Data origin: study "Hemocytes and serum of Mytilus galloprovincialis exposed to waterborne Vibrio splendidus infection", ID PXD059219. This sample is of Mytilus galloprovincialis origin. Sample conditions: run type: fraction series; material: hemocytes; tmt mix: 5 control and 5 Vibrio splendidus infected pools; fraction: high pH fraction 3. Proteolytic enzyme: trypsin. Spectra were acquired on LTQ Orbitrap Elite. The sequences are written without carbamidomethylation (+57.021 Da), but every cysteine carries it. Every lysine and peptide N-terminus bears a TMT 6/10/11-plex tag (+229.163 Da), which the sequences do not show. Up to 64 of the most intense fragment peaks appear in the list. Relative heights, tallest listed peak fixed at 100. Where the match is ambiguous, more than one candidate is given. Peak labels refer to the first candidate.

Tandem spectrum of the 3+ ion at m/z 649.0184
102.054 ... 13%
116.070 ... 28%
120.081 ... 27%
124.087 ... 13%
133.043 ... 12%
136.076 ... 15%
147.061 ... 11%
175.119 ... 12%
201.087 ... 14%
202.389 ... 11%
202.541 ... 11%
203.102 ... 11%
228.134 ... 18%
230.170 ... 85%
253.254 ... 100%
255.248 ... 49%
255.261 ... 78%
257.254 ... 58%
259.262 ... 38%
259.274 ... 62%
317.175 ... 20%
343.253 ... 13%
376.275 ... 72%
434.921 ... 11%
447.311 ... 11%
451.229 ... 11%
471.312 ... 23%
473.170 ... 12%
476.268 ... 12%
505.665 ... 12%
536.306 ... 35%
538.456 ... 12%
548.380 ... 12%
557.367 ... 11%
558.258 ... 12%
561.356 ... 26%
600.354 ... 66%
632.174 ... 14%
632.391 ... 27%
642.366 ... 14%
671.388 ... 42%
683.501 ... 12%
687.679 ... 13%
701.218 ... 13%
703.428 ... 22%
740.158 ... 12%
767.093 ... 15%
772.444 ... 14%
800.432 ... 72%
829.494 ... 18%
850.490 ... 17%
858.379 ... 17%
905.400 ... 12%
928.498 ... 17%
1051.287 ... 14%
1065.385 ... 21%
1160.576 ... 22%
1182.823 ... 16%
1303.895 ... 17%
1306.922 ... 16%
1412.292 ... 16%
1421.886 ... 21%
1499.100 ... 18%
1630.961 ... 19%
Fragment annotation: {"102.054": "imm. E", "230.170": "tag ion", "343.253": "b1", "376.275": "y1", "447.311": "y2", "471.312": "b2", "561.356": "y3", "600.354": "b3", "632.391": "y4", "671.388": "b4", "703.428": "y5", "772.444": "a5", "800.432": "b5", "928.498": "b6"}
Putative peptide: LQEAEQNAEAANAK (firm, 99%)
Mods: only the fixed ones
Calculated monoisotopic mass: 1944.0318 Da
Error: +0.8 ppm
Share of listed intensity explained: 32%
Bonds covered: 11 of 13
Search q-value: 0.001
Observed mass: 1944.033 Da
Order not fixed by the main ion series: N7-E9